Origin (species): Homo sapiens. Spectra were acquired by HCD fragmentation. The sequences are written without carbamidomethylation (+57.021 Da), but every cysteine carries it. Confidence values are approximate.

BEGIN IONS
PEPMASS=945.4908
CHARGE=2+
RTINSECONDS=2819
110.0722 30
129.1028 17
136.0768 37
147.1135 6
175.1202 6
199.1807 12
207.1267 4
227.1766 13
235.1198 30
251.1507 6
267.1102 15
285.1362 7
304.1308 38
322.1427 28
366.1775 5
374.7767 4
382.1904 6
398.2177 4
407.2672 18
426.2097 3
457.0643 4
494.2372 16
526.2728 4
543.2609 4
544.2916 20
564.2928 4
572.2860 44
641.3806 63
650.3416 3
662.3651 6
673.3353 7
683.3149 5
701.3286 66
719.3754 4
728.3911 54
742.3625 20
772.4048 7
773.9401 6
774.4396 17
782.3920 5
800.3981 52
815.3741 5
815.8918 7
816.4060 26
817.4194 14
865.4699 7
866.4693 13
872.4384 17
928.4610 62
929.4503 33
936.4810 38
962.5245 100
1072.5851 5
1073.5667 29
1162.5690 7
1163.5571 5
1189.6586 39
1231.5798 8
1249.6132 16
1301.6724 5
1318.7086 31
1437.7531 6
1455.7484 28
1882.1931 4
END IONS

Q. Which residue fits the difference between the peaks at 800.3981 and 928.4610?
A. Observed difference: 128.0629. Matching residue: glutamine (Q). Residue mass: 128.0586.

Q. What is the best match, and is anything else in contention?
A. ASYLHEVQPHSPHFLK
Probability: 0.99

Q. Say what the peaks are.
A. y1 +K at 147.1135 | y3 +FL at 407.2672 | y5 +PH at 641.3806 | y7 +HS at 865.4699 | y8 +P at 962.5245 | y10 +VQ at 1189.6586 | y11 +E at 1318.7086 | y12 +H at 1455.7484 | b3 +ASY at 322.1427 | b5 +LH at 572.2860 | b6 +E at 701.3286 | b7 +V at 800.3981 | b8 +Q at 928.4610 | b10 +PH at 1162.5690 | b11 +S at 1249.6132 | b13^2 +PH at 742.3625 | b14^2 +F at 815.8918 | b15^2 +L at 872.4384 | y1-H2O at 129.1028 | y9-H2O at 1072.5851 | y9-NH3 at 1073.5667 | y11-NH3 at 1301.6724 | y12-H2O at 1437.7531 | y12-H2O^2 at 719.3754 | b3-H2O at 304.1308 | b6-H2O at 683.3149 | b7-H2O at 782.3920 | b11-H2O at 1231.5798 | a5 at 544.2916 | a6 at 673.3353 | a7 at 772.4048 | prec-H2O^2 at 936.4810 | internal PH-CO at 207.1267 | internal PH at 235.1198 | internal LH at 251.1507 | internal HE at 267.1102 | internal HF at 285.1362 | internal HEV at 366.1775 | internal PHF at 382.1904 | internal HFL at 398.2177 | internal HEVQ at 494.2372 | internal YLHE at 543.2609 | Imm-H at 110.0722 | Imm-Y at 136.0768

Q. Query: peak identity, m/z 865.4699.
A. The signal at m/z 865.4699 corresponds to y7, namely the last 7 residues (HSPHFLK), charge 1+.